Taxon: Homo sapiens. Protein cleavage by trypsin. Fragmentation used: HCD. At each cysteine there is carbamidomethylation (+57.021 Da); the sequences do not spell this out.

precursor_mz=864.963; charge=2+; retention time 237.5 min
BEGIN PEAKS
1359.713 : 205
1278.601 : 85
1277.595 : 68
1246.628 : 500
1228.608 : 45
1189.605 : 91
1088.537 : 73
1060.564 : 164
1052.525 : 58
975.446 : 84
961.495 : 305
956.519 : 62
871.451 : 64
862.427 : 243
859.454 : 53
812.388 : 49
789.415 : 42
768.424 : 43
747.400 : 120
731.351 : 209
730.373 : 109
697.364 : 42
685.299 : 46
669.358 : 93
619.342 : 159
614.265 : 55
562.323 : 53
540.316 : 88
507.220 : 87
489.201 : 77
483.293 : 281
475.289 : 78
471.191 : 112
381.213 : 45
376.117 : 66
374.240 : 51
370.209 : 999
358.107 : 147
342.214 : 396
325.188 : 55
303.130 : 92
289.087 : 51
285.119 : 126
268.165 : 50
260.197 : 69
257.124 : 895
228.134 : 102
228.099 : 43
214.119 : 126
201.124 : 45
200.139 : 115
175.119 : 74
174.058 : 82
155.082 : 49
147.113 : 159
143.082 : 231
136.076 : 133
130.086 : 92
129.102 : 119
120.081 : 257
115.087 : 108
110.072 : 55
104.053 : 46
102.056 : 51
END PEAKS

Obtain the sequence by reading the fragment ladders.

The precursor has m/z 864.963 and charge 2+, which gives a neutral mass of 1727.911 Da.

y series | from C-terminus | start H2O + H+ (19.018):
y1 147.113: +128.095 = K
y2 260.197: +113.084 = L/I
y3 374.240: +114.043 = N
y4 475.289: +101.049 = T
y5 562.323: +87.034 = S
y6 619.342: +57.019 = G
y7 747.400: +128.058 = Q
y8 862.427: +115.027 = D
y9 961.495: +99.068 = V
y10 1060.564: +99.069 = V
y11 1189.605: +129.041 = E
y12 1246.628: +57.023 = G
y13 1359.713: +113.085 = L/I
Last y ion to MH+: 369.21 = an unresolved gap

b series from the N-terminal end, starting value H+ (1.007):
b(n) 143.082: +142.075 = perhaps A + A
b(n) 257.124: +114.042 = N
b(n) 370.209: +113.085 = L/I
b(n) 483.293: +113.084 = L/I
b(n) 540.316: +57.023 = G
b(n) 669.358: +129.042 = E
b(n) 768.424: +99.066 = V

Reading, N- to C-terminus: <gap 142.075>NLLGEVVDQGSTNLK (unresolved stretches are given as masses). Mass does not tell L from I, so L stands for either.

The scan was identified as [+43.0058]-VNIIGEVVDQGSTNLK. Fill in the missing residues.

- [+43.0058]-V: calculated 142.074, observed 142.075
The peptide's calculated mass is 1727.905 Da.

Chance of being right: 99%
Fragment matches: 147.113: y1; 260.197: y2; 374.240: y3; 475.289: y4; 562.323: y5; 619.342: y6; 747.400: y7; 862.427: y8; 961.495: y9; 1060.564: y10; 1189.605: y11; 1246.628: y12; 1359.713: y13; 143.082: b1; 257.124: b2; 370.209: b3; 483.293: b4; 540.316: b5; 669.358: b6; 768.424: b7; 129.102: y1-H2O; 130.086: y1-NH3; 730.373: y7-NH3; 1228.608: y12-H2O; 115.087: a1; 342.214: a3; 200.139: NI-CO internal; 228.134: NI internal; 285.119: STN-H2O internal; 303.130: STN internal; 102.056: E immonium